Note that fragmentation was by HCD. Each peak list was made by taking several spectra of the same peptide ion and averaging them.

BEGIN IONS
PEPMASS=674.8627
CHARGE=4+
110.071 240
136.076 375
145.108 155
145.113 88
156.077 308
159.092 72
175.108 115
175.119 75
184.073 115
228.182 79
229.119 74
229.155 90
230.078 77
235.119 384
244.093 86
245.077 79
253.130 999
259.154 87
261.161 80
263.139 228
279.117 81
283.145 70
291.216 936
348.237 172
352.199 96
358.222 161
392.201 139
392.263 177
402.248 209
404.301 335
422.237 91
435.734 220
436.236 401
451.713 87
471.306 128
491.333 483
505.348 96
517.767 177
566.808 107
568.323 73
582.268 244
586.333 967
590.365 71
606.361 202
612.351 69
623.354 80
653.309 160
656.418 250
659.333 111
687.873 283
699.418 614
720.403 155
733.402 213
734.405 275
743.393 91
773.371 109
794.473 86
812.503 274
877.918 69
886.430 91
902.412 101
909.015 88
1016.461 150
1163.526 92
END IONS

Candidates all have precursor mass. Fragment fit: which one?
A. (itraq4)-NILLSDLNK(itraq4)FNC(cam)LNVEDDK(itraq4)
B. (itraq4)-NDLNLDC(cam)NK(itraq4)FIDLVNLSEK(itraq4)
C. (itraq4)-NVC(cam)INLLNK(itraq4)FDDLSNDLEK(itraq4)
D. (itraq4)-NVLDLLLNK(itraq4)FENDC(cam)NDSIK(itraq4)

(itraq4)-NVLDLLLNK(itraq4)FENDC(cam)NDSIK(itraq4), candidate D.

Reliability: 99%
Annotated peaks:
mz,ion
291.22,y1 +K(itraq4)
404.30,y2 +I
491.33,y3 +S
606.36,y4 +D
720.40,y5 +N
886.43,y12^2
259.15,b1 +(itraq4)-N
358.22,b2 +V
471.31,b3 +L
586.33,b4 +D
699.42,b5 +L
812.50,b6 +L
656.42,b9^2 +LNK(itraq4)
794.47,b11^2 +FE
909.02,b13^2 +ND
877.92,y12-NH3^2
568.32,b4-H2O
145.11,cleaved tag